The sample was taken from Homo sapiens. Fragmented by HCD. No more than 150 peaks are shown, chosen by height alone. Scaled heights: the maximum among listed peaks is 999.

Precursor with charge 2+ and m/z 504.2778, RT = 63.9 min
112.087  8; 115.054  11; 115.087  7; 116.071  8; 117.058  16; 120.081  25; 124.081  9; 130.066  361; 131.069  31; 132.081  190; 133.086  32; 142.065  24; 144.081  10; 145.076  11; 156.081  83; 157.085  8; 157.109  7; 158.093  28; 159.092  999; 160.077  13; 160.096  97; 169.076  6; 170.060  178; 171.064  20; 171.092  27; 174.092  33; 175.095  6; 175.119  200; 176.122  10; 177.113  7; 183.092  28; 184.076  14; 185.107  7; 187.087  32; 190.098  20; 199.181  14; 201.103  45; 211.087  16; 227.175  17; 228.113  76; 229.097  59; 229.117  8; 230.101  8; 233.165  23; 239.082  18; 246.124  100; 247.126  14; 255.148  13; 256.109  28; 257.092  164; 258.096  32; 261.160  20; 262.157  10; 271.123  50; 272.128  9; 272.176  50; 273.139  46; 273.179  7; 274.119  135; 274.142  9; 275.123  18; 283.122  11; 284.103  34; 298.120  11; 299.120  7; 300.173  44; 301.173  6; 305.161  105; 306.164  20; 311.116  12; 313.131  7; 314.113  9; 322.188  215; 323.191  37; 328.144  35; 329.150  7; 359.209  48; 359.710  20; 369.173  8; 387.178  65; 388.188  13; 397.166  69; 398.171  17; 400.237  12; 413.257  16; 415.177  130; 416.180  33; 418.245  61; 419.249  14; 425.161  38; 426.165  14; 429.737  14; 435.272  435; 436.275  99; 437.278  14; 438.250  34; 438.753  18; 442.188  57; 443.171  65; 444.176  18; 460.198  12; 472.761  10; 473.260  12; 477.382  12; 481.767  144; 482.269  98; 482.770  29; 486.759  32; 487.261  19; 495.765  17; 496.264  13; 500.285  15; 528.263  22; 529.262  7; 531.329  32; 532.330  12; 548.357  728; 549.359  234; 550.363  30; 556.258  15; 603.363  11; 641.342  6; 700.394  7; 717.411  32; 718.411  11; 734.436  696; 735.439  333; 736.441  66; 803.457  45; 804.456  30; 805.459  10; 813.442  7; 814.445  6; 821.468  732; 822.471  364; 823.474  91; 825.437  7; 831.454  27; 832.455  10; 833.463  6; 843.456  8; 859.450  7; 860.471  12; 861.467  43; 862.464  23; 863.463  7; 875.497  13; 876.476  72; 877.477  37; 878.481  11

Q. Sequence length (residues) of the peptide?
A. Number of residues: 7.

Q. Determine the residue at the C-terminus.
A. Arginine (R)

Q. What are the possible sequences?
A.
#1 WSWLLFR (confident)

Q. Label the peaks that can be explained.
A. {"112.09": "R-NH3 immonium", "120.08": "F immonium", "157.11": "y1-H2O", "158.09": "y1-NH3", "159.09": "W immonium", "160.10": "W immonium isotope", "175.12": "y1", "176.12": "y1 isotope", "199.18": "internal LL-CO", "227.18": "internal LL", "233.17": "internal LF-CO", "246.12": "a2", "247.13": "a2 isotope", "256.11": "b2-H2O", "261.16": "internal LF", "272.18": "internal WL-CO", "273.18": "internal WL-CO isotope", "274.12": "b2", "275.12": "b2 isotope", "300.17": "internal WL", "301.17": "internal WL isotope", "305.16": "y2-NH3", "306.16": "y2-NH3 isotope", "322.19": "y2", "323.19": "y2 isotope", "359.21": "y5-NH3²⁺", "359.71": "y5-NH3²⁺ isotope", "413.26": "internal WLL", "418.25": "y3-NH3", "419.25": "y3-NH3 isotope", "435.27": "y3", "436.28": "y3 isotope", "437.28": "y3 2nd isotope", "442.19": "b3-H2O", "460.20": "b3", "495.77": "precursor-NH3²⁺", "496.26": "precursor-NH3²⁺ isotope", "500.29": "internal SWLL", "531.33": "y4-NH3", "532.33": "y4-NH3 isotope", "548.36": "y4", "549.36": "y4 isotope", "550.36": "y4 2nd isotope", "717.41": "y5-NH3", "718.41": "y5-NH3 isotope", "734.44": "y5", "735.44": "y5 isotope", "736.44": "y5 2nd isotope", "803.46": "y6-H2O", "804.46": "y6-H2O isotope", "805.46": "y6-H2O 2nd isotope", "821.47": "y6", "822.47": "y6 isotope", "823.47": "y6 2nd isotope"}

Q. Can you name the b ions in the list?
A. b2 and b3.

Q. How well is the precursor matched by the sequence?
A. Computed m/z 504.2767, giving +2.2 ppm error.

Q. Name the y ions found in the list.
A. y1, y2, y3, y4, y5 and y6.